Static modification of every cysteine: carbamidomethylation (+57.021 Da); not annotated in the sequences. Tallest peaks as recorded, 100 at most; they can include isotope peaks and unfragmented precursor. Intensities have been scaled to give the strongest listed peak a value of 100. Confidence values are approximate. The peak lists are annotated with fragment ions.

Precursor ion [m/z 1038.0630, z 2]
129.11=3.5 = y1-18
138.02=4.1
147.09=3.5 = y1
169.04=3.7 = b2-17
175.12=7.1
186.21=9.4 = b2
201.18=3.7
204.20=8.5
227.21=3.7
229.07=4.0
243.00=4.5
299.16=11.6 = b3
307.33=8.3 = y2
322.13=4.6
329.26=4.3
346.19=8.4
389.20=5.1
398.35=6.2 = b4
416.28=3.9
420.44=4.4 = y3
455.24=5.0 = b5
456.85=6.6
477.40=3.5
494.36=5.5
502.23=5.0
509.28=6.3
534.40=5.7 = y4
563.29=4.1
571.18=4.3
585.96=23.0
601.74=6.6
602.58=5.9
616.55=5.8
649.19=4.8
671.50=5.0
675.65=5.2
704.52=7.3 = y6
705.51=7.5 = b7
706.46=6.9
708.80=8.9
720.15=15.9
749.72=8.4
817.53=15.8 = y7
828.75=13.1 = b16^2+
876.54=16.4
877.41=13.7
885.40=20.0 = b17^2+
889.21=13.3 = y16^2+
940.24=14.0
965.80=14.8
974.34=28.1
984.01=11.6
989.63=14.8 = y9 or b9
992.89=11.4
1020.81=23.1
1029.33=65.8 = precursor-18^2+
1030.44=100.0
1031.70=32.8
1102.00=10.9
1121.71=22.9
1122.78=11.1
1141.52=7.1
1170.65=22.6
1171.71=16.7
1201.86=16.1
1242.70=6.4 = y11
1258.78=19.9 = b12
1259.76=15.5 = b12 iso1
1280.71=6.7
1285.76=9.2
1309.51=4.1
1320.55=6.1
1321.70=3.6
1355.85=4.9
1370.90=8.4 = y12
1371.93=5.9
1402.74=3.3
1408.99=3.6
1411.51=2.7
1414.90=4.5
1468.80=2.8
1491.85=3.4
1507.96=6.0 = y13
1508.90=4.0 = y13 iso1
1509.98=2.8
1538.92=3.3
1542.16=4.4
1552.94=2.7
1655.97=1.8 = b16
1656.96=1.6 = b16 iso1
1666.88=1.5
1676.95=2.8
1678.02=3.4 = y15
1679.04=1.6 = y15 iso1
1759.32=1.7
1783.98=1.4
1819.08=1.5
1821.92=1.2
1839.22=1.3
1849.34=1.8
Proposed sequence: GQIVGIHQRPGDLGLNICK
Reliability: 99%
Modifications: only the fixed ones; Elemental formula: C89H151N29O26S; Bonds covered: 13 of 18; Order not fixed by the main ion series: G1-Q2, R9-D12, G14-L15

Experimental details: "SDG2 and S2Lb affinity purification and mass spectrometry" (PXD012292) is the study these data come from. Origin (species): Arabidopsis thaliana. Affinity purification-mass spectrometry was used to identify proteins interacting with the Arabidopsis histone H3K4 methyltransferase SDG2 and the COMPASS-like subunit S2Lb. Immunoprecipitates from myc-SDG2 and S2Lb-GFP expressing seedlings were compared with wild-type seedling controls across biological replicates. Digestion enzyme: trypsin. MS instrument: Orbitrap Fusion. Fragment masses are of low resolution, good to about 0.5 m/z.